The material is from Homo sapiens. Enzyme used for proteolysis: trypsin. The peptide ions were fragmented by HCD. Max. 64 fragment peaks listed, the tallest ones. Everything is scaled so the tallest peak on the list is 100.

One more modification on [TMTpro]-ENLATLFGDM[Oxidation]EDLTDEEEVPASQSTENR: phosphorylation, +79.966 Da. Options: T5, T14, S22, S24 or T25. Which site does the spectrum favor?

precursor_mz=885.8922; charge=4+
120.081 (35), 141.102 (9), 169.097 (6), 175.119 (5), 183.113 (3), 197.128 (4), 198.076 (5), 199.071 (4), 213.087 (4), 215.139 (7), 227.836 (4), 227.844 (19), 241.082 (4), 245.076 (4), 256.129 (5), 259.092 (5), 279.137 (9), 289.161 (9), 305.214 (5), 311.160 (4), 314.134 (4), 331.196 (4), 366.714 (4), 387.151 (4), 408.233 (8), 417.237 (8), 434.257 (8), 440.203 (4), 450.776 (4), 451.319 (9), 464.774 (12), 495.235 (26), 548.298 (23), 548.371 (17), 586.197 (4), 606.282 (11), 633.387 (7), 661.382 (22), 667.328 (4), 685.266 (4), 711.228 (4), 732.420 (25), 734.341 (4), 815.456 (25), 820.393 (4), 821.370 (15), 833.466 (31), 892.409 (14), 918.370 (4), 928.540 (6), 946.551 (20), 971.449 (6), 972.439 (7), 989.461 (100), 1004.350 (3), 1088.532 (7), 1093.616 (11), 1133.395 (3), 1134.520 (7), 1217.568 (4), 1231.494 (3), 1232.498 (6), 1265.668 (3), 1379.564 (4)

It sits on T14: [TMTpro]-ENLATLFGDM[Oxidation]EDLT[Phospho]DEEEVPASQSTENR. With the modification on T14 there is a fit to y9^2 at 495.235, y7 at 821.370 and y9 at 989.461; with it on S22 there is not. What is seen for b5 at 833.466, b6 at 946.551 and b7 at 1093.616 fits T14 and does not fit T5. When tested against y9^2 at 495.235, y7 at 821.370 and y9 at 989.461, the placement at T14 holds and the placement at S24 does not.

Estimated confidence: high
Fragment assignments: 120.081 is imm F, 141.102 is internal PA-28, 169.097 is internal PA, 175.119 is y1, 197.128 is internal VP, 215.139 is internal TL, 241.082 is internal EE-18, 245.076 is internal ED, 256.129 is internal PAS, 259.092 is internal EE, 289.161 is y2, 305.214 is whole tag, 434.257 is b1, 495.235 is y9^2, 548.298 is b2, 606.282 is y5, 633.387 is a3, 661.382 is b3, 732.420 is b4, 734.341 is y6, 815.456 is b5-18, 821.370 is y7, 833.466 is b5, 892.409 is y8, 928.540 is b6-18, 946.551 is b6, 971.449 is y9-18, 972.439 is y9-17, 989.461 is y9, 1088.532 is y10, 1093.616 is b7, 1217.568 is y11, 1265.668 is b9